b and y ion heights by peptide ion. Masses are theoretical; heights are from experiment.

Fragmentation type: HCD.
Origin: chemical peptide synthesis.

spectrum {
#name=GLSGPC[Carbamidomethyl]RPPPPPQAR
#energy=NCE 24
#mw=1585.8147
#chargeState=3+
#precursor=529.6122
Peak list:
171.113/148 [b2]
175.119/7 [y1]
258.145/43 [b3]
284.664/5 [y5 2+]
315.166/12 [b4]
333.190/11 [y6 2+]
364.679/7 [b7 2+]
381.716/14 [y7 2+]
413.205/30 [b8 2+]
430.243/43 [y8 2+]
461.732/66 [b9 2+]
471.267/65 [y4]
508.293/29 [y9 2+]
510.258/54 [b10 2+]
558.785/11 [b11 2+]
568.320/121 [y5]
588.309/24 [y10 2+]
636.835/327 [y11 2+]
665.346/378 [y12 2+]
708.862/1000 [y13 2+]
728.351/19 [b7]
762.426/25 [y7]
859.478/26 [y8]
}

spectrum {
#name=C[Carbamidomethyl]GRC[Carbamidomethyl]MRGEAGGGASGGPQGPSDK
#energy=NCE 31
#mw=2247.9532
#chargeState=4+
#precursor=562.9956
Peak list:
147.113/69 [y1]
252.127/27 [y5 2+]
262.140/37 [y2]
349.172/40 [y3]
364.682/546 [y7 2+]
393.193/131 [y8 2+]
398.164/20 [b11 3+]
417.171/49 [b12 3+]
421.704/59 [y9 2+]
446.225/171 [y4]
465.220/42 [y10 2+]
469.861/28 [b14 3+]
488.868/25 [b15 3+]
503.246/544 [y5]
507.875/32 [b16 3+]
596.742/45 [b11 2+]
601.919/44 [b19 3+]
625.253/438 [b12 2+]
631.305/126 [y6]
660.771/570 [b13 2+]
704.287/242 [b14 2+]
728.357/294 [y7]
732.798/352 [b15 2+]
761.309/1000 [b16 2+]
785.379/78 [y8]
842.400/130 [y9]
929.432/29 [y10]
}

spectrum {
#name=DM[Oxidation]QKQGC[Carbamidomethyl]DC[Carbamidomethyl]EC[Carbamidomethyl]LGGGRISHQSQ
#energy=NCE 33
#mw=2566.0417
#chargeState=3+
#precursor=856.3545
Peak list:
147.076/905 [y1]
234.108/613 [y2]
263.070/879 [b2]
362.167/217 [y3]
391.128/320 [b3]
485.247/55 [y9 2+]
490.184/77 [b8 2+]
499.226/248 [y4]
513.757/211 [y10 2+]
519.223/168 [b4]
570.199/87 [b9 2+]
570.299/108 [y11 2+]
586.258/167 [y5]
634.721/93 [b10 2+]
647.282/162 [b5]
650.315/70 [y12 2+]
704.303/88 [b6]
794.851/154 [y14 2+]
864.334/83 [b7]
912.465/114 [y8]
932.380/114 [y16 2+]
934.861/122 [b16 2+]
960.891/428 [y17 2+]
969.486/236 [y9]
979.361/132 [b8]
1024.920/116 [y18 2+]
1026.508/1000 [y10]
1034.919/71 [b18 2+]
1088.968/152 [y19 2+]
1103.448/133 [b19 2+]
1139.592/267 [y11]
1299.622/126 [y12]
}

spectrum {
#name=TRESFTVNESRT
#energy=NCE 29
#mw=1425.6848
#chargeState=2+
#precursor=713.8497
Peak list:
120.066/8 [y1]
258.156/61 [b2]
276.167/24 [y2]
363.199/393 [y3]
387.199/45 [b3]
474.231/18 [b4]
492.241/21 [y4]
576.270/10 [b10 2+]
606.284/53 [y5]
621.299/26 [b5]
654.321/222 [b11 2+]
663.326/1000 [y11 2+]
705.353/317 [y6]
722.347/33 [b6]
806.400/50 [y7]
821.415/56 [b7]
935.458/35 [b8]
953.469/27 [y8]
1040.501/56 [y9]
1064.501/149 [b9]
1151.533/25 [b10]
1169.543/84 [y10]
}

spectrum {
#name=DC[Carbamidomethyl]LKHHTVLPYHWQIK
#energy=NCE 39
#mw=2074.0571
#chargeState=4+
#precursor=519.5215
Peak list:
147.113/792 [y1]
260.197/458 [y2]
276.065/740 [b2]
298.141/148 [b7 3+]
356.200/308 [y5 2+]
388.255/227 [y3]
389.149/74 [b3]
396.185/37 [b6 2+]
446.708/186 [b7 2+]
474.594/70 [y11 3+]
486.259/558 [y7 2+]
496.243/257 [b8 2+]
501.250/75 [b12 3+]
520.281/206 [y12 3+]
542.801/130 [y8 2+]
552.785/358 [b9 2+]
574.335/1000 [y4]
601.311/139 [b10 2+]
642.859/31 [y10 2+]
654.303/40 [b5]
682.843/112 [b11 2+]
711.388/698 [y11 2+]
711.394/698 [y5]
751.372/97 [b12 2+]
791.362/62 [b6]
844.412/40 [b13 2+]
874.457/203 [y6]
971.510/528 [y7]
991.478/54 [b8]
1084.594/77 [y8]
1104.562/81 [b9]
1183.662/47 [y9]
1284.710/35 [y10]
1364.678/35 [b11]
}

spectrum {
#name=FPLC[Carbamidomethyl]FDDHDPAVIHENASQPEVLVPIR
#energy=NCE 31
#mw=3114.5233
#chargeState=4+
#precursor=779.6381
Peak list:
175.119/116 [y1]
193.132/36 [y3 2+]
245.128/122 [b2]
288.203/14 [y2]
358.213/44 [b3]
385.256/648 [y3]
461.790/735 [y8 2+]
484.324/453 [y4]
516.716/65 [b8 2+]
518.243/38 [b4]
574.229/475 [b9 2+]
597.408/773 [y5]
598.603/37 [b15 3+]
622.756/21 [b10 2+]
636.618/108 [b16 3+]
658.274/43 [b11 2+]
660.297/139 [b17 3+]
689.307/115 [b18 3+]
696.477/600 [y6]
707.808/55 [b12 2+]
731.993/130 [b19 3+]
764.344/41 [b20 3+]
764.350/41 [b13 2+]
779.405/1000 [y21 3+]
794.926/31 [y14 2+]
825.519/190 [y7]
832.880/59 [b14 2+]
851.468/39 [y15 2+]
895.365/59 [b7]
897.401/60 [b15 2+]
922.572/890 [y8]
954.423/40 [b16 2+]
985.047/78 [y18 2+]
989.941/96 [b17 2+]
1032.424/26 [b8]
1033.457/114 [b18 2+]
1097.487/287 [b19 2+]
1137.663/42 [y10]
1147.451/160 [b9]
1210.534/89 [b21 2+]
1260.068/31 [b22 2+]
1322.743/27 [y12]
1414.610/42 [b12]
1527.694/40 [b13]
}

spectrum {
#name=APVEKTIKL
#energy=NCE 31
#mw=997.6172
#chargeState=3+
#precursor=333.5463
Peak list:
132.102/257 [y1]
169.097/136 [b2]
187.144/169 [y3 2+]
237.668/35 [y4 2+]
260.197/1000 [y2]
268.166/31 [b3]
301.715/45 [y5 2+]
366.237/58 [y6 2+]
373.281/243 [y3]
415.771/96 [y7 2+]
464.297/42 [y8 2+]
474.329/216 [y4]
602.424/255 [y5]
731.466/309 [y6]
830.535/127 [y7]
}

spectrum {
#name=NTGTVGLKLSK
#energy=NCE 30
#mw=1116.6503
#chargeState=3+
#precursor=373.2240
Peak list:
147.113/327 [y1]
174.118/15 [y3 2+]
216.098/113 [b2]
234.145/423 [y2]
238.166/53 [y4 2+]
294.708/47 [y5 2+]
323.218/430 [y6 2+]
347.229/417 [y3]
372.753/412 [y7 2+]
423.276/205 [y8 2+]
451.787/176 [y9 2+]
475.324/307 [y4]
486.280/10 [b10 2+]
502.311/28 [y10 2+]
588.408/121 [y5]
645.429/1000 [y6]
744.498/232 [y7]
845.545/28 [y8]
902.567/12 [y9]
}

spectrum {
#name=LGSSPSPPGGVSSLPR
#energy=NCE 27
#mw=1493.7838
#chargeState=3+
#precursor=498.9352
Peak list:
171.113/210 [b2]
175.119/65 [y1]
272.172/187 [y2]
280.164/118 [y5 2+]
385.256/169 [y3]
435.246/239 [y9 2+]
472.288/394 [y4]
483.772/268 [y10 2+]
559.320/1000 [y5]
658.388/107 [y6]
715.410/130 [y7]
772.431/327 [y8]
837.410/71 [b10]
869.484/696 [y9]
936.479/73 [b11]
}